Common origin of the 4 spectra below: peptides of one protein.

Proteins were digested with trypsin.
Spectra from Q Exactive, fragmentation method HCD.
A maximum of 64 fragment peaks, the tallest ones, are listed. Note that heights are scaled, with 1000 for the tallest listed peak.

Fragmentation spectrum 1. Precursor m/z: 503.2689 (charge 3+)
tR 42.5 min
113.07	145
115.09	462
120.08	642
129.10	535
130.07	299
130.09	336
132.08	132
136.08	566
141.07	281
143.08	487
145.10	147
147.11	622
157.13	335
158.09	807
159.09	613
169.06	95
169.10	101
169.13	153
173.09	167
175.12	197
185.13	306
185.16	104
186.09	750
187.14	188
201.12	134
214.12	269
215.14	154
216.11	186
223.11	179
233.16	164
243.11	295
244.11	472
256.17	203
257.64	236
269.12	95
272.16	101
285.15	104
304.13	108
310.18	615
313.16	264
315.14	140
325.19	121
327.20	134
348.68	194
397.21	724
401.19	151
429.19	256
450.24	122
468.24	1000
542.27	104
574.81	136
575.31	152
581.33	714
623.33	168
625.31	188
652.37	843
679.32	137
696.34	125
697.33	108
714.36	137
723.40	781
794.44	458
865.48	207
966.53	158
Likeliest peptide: NAGWLTAAAALASYK
How sure: high
Marked peaks:
| m/z | ion |
|---|---|
| 468.24 | y4 |
| 652.37 | y6 |
| 158.09 | a2 |
| 723.40 | y7 |
| 186.09 | b2 |
| 397.21 | y3 |
| 581.33 | y5 |
| 147.11 | y1 |
| 310.18 | y2 |
| 159.09 | imm(W) |
| 136.08 | imm(Y) |
| 129.10 | y1-H2O |
| 143.08 | internal-AA |
| 244.11 | internal-GW |
| 115.09 | internal-AA-CO |
| 794.44 | y8 |
| 130.09 | y1-NH3 |
| 157.13 | internal-AL-CO |
| 185.13 | internal-AL |
| 243.11 | b3 |
| 214.12 | internal-AAA |
| 429.19 | b4 |
| 865.48 | y9 |
| 256.17 | internal-AAL |
| 625.31 | b6-H2O |
| 187.14 | internal-LT-CO |
| 216.11 | internal-GW-CO |
| 173.09 | internal-TA |
| 966.53 | y10 |
| 215.14 | internal-LT |
| 401.19 | a4 |
| 145.10 | internal-TA-CO |
| 315.14 | internal-AGW |
| 714.36 | b7 |
| 327.20 | internal-AAAL |
| 696.34 | b7-H2O |
| 450.24 | y4-H2O |
| 697.33 | b7-NH3 |
| 542.27 | b5 |
| 285.15 | internal-AAAA |
| 272.16 | internal-LAS |
| 169.06 | b2-NH3 |

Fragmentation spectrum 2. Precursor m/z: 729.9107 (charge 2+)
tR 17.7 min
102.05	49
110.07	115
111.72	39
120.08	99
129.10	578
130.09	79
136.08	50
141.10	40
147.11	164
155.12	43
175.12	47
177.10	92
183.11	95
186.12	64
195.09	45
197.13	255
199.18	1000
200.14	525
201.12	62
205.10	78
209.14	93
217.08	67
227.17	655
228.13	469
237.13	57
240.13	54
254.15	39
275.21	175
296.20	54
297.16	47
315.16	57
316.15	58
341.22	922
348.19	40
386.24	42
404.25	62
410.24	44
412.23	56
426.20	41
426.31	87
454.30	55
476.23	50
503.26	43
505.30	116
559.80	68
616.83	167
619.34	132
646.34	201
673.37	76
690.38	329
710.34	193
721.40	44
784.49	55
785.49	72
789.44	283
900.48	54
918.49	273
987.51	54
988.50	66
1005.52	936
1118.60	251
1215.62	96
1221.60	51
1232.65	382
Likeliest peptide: LLNLSEVANTEKK
How sure: high
Marked peaks:
| m/z | ion |
|---|---|
| 199.18 | a2 |
| 1005.52 | y9 |
| 341.22 | b3 |
| 227.17 | b2 |
| 129.10 | y1-H2O |
| 200.14 | internal-LN-CO |
| 228.13 | internal-LN |
| 1232.65 | y11 |
| 690.38 | y6 |
| 789.44 | y7 |
| 918.49 | y8 |
| 1118.60 | y10 |
| 275.21 | y2 |
| 616.83 | y11(2+) |
| 147.11 | y1 |
| 619.34 | y5 |
| 505.30 | y4 |
| 1215.62 | y11-NH3 |
| 183.11 | internal-LS-H2O |
| 426.31 | a4 |
| 130.09 | y1-NH3 |
| 673.37 | y12(2+) |
| 559.80 | y10(2+) |
| 217.08 | internal-SE |
| 988.50 | y9-NH3 |
| 201.12 | internal-LS |
| 404.25 | y3 |
| 316.15 | internal-SEV |
| 315.16 | internal-NLS |
| 454.30 | b4 |
| 987.51 | y9-H2O |
| 900.48 | y8-H2O |
| 102.05 | imm(E) |
| 297.16 | internal-NLS-H2O |
| 503.26 | y9(2+) |
| 386.24 | y3-H2O |

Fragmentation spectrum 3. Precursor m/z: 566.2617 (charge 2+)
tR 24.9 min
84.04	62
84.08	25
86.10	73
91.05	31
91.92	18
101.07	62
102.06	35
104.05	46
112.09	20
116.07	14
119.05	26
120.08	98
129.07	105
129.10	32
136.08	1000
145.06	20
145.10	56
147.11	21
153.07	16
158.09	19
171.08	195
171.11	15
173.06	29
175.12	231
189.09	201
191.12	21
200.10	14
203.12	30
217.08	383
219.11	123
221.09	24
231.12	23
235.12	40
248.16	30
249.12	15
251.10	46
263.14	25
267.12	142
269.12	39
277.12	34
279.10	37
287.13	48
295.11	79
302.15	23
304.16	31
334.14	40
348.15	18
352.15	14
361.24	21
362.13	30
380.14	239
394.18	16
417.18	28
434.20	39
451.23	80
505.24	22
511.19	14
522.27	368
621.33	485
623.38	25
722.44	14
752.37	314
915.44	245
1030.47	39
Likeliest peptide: TDYMVAFER
How sure: high
Marked peaks:
| m/z | ion |
|---|---|
| 136.08 | imm(Y) |
| 621.33 | y5 |
| 217.08 | b2 |
| 522.27 | y4 |
| 752.37 | y6 |
| 915.44 | y7 |
| 380.14 | b3 |
| 175.12 | y1 |
| 189.09 | a2 |
| 267.12 | internal-YM-CO |
| 219.11 | internal-AF |
| 120.08 | imm(F) |
| 451.23 | y3 |
| 295.11 | internal-YM |
| 84.04 | imm(E-H2O) |
| 287.13 | y2-NH3 |
| 104.05 | imm(M) |
| 251.10 | internal-DY-CO |
| 434.20 | y3-NH3 |
| 1030.47 | y8 |
| 279.10 | internal-DY |
| 102.06 | imm(E) |
| 277.12 | internal-FE |
| 304.16 | y2 |
| 203.12 | internal-MV-CO |
| 362.13 | b3-H2O |
| 302.15 | internal-MVA |
| 231.12 | internal-MV |
| 505.24 | y4-NH3 |
| 191.12 | internal-AF-CO |
| 112.09 | imm(R-NH3) |
| 158.09 | y1-NH3 |
| 348.15 | internal-AFE |
| 394.18 | internal-YMV |
| 171.11 | internal-VA |
| 249.12 | internal-FE-CO |
| 511.19 | b4 |
| 352.15 | a3 |

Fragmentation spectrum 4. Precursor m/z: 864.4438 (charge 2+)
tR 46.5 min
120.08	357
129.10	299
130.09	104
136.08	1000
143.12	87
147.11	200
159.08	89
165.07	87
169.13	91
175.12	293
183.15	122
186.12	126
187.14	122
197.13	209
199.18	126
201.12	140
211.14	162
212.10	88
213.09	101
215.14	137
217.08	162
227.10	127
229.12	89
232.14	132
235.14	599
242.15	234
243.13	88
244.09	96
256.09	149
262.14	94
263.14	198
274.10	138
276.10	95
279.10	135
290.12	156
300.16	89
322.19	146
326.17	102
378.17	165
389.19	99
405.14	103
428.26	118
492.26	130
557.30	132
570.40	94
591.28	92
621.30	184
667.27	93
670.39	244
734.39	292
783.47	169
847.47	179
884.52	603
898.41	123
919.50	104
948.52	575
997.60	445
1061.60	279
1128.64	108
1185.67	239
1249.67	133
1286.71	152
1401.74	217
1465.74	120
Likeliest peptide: VYDTGMITILEIM[+15.9949]GR
How sure: fairly high
Marked peaks:
| m/z | ion |
|---|---|
| 136.08 | imm(Y) |
| 884.52 | y8-CH4SO |
| 235.14 | a2 |
| 948.52 | y8 |
| 997.60 | y9-CH4SO |
| 175.12 | y1 |
| 734.39 | y6 |
| 1061.60 | y9 |
| 670.39 | y6-CH4SO |
| 1185.67 | y11-CH4SO |
| 1401.74 | y13-CH4SO |
| 263.14 | b2 |
| 621.30 | y5 |
| 847.47 | y7 |
| 783.47 | y7-CH4SO |
| 378.17 | b3 |
| 290.12 | internal-TGM |
| 1286.71 | y12-CH4SO |
| 256.09 | internal-DTG-H2O |
| 274.10 | internal-DTG |
| 1249.67 | y11 |
| 232.14 | y2 |
| 557.30 | y5-CH4SO |
| 492.26 | y4 |
| 1465.74 | y13 |
| 428.26 | y4-CH4SO |
| 1128.64 | y10-CH4SO |
| 405.14 | internal-DTGM |
| 667.27 | b6 |

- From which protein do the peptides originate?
  Pyrophosphate--fructose 6-phosphate 1-phosphotransferase (pfp, A3DCA6, Acetivibrio thermocellus).

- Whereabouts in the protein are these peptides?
  VYDTGMITILEIMGR (177-191), NAGWLTAAAALASYK (192-206), TDYMVAFER (333-341), LLNLSEVANTEKK (353-365).

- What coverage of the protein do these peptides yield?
  Of 415 residues, they cover 52 (13%).